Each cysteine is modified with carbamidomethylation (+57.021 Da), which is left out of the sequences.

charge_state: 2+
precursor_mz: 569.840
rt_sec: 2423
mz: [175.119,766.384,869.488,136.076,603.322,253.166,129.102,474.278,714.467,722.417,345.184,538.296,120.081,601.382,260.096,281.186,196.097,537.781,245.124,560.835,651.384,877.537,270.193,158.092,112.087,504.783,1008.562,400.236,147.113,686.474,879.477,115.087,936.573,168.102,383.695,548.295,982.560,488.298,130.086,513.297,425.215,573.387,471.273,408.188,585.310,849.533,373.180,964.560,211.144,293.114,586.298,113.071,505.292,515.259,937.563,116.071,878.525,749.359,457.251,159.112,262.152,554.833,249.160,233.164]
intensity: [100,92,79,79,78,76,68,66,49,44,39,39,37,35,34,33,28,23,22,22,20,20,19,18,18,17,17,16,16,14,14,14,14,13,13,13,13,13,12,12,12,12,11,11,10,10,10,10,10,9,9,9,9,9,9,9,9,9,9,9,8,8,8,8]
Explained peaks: 112.087 is Imm-R-NH3 | 120.081 is Imm-F | 136.076 is Imm-Y | 158.092 is y1-NH3 | 175.119 is y1 | 245.124 is y2-NH3 | 253.166 is b2-NH3 | 262.152 is y2 | 270.193 is b2 | 400.236 is b3-NH3 | 408.188 is y3-NH3 | 425.215 is y3 | 471.273 is b4-NH3 | 488.298 is b4 | 504.783 is y8-NH3^2+ | 513.297 is y8^2+ | 538.296 is y4 | 560.835 is p-H2O^2+ | 573.387 is a5 | 601.382 is b5 | 651.384 is y5 | 686.474 is a6 | 714.467 is b6 | 722.417 is y6 | 849.533 is a7 | 869.488 is y7 | 877.537 is b7 | 936.573 is a8 | 964.560 is b8 | 1008.562 is y8-NH3
Proposed sequence: LRFAILYSR
Match confidence: 99%
Also possible: n/a
PTMs: none | Elemental formula: C54H87N15O12 | Calculated mass: 1137.6659 Da | Observed mass: 1137.665 Da

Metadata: Sample details: run type: standard. The technique used to fragment the peptides was HCD. The sample consists of synthetic peptides.